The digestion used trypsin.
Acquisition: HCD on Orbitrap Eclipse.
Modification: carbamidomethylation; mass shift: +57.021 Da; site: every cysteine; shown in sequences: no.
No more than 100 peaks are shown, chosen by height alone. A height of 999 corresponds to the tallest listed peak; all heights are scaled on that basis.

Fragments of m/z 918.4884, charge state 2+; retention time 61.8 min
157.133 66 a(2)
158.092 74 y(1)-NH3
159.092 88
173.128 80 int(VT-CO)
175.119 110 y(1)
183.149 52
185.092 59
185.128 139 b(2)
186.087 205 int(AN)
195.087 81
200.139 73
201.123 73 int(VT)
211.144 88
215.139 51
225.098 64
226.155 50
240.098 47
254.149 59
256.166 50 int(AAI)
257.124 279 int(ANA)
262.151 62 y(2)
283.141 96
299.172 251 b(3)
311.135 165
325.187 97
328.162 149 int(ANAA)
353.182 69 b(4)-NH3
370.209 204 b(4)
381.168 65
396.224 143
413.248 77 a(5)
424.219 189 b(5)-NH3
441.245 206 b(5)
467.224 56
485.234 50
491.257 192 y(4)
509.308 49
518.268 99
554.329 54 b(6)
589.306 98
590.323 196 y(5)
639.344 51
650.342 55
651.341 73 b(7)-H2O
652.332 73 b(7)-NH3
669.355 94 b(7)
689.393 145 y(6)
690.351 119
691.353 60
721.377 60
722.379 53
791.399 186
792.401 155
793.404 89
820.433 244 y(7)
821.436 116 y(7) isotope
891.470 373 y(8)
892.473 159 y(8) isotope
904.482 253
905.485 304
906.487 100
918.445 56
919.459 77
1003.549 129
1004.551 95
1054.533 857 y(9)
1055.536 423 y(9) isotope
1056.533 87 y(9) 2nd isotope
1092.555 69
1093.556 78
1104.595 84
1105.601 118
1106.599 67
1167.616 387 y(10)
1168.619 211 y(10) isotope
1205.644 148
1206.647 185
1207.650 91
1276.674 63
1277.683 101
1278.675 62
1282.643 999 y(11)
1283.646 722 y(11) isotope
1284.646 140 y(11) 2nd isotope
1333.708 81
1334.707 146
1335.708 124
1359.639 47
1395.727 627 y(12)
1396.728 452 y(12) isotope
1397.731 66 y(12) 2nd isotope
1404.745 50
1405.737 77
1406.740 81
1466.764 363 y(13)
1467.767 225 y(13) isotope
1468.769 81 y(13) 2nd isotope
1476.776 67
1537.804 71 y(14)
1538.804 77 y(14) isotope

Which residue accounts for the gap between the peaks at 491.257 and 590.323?
The gap is 99.066, which matches valine (V), residue mass 99.068.

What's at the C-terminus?
R, that is, arginine.

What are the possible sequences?
LANAAIDIYAMVVTQSR
Probability correct: 0.99
Probable co-eluting peptide: GHWLGVAGGTVGLAAAGATTVLTTATNAGR (3+, m/z 917.82): 195.087: b(2); 381.168: b(3); 518.268: y(5); 589.306: y(6); 650.342: b(6); 690.351: y(7); 721.377: b(7); 791.399: y(8); 904.482: y(9); 1003.549: y(10); 1092.555: b(12); 1104.595: y(11); 1205.644: b(13); 1276.674: b(14); 1333.708: y(14); 1404.745: y(15)